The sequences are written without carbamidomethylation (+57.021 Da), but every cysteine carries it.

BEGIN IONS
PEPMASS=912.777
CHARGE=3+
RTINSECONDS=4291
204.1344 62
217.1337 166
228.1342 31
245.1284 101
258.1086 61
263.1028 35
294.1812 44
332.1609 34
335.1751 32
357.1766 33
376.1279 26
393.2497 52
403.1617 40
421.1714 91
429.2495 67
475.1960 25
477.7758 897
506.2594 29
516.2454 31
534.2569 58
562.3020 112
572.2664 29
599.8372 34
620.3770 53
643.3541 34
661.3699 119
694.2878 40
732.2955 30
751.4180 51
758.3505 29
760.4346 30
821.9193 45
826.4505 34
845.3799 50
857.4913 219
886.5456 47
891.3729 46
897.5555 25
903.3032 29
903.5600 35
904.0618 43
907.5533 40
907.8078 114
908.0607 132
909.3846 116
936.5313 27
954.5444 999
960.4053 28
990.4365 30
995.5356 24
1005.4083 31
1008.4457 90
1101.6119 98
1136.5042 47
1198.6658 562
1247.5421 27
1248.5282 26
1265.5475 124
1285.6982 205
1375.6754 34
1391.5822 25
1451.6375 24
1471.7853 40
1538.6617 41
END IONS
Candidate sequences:
#1 SAFDLCSGAVQEWSPFPPVVGGLMGK (prob. 0.99)
Theoretical neutral mass: 2735.3087 Da
Matched intensity: 84%
Bond coverage: 17 of 25
Protein: Ferredoxin component (slr1205, P73355)
Residues: 114-139
Taxon: Synechocystis sp.
Neutral mass: 2735.309 Da
Residues whose order the peaks leave open: S1-D4, S7-A9, G21-L23, G25-K26
Peak annotations:
954.5444  y10
477.7758  y10^2
1198.6658  y12
857.4913  y9
1285.6982  y13
217.1337  PF-CO internal
1265.5475  b12
661.3699  y7
909.3846  b9
562.3020  y6
245.1284  PF internal
1101.6119  y11
421.1714  b4
1008.4457  b10
429.2495  y9^2
204.1344  y2
258.1086  QE internal
534.2569  b5
393.2497  PPVV internal
1136.5042  b11
891.3729  b9-H2O
294.1812  PPV internal
1538.6617  b14
694.2878  b6
403.1617  b4-H2O
1471.7853  y14
263.1028  FD internal
599.8372  y12^2
643.3541  y13^2
332.1609  SPF internal
357.1766  VQE internal
335.1751  y3
228.1342  VQ internal
516.2454  b5-H2O
760.4346  y8
990.4365  b10-H2O
506.2594  a5
1247.5421  b12-H2O
376.1279  CSGA internal
1248.5282  b12-NH3
1451.6375  b13

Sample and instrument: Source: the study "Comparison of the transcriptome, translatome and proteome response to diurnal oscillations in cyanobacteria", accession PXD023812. Sample organism: Synechocystis sp. PCC 6803 substr. GT-I. Conditions of this sample: strain: PCC 6803 substrain GT-I; material: cells; medium: BG-11; setting: turbidostat photobioreactor, artificial day-night light regime, 7% CO2. Digestion was done with trypsin. Measured on Q Exactive HF (HCD).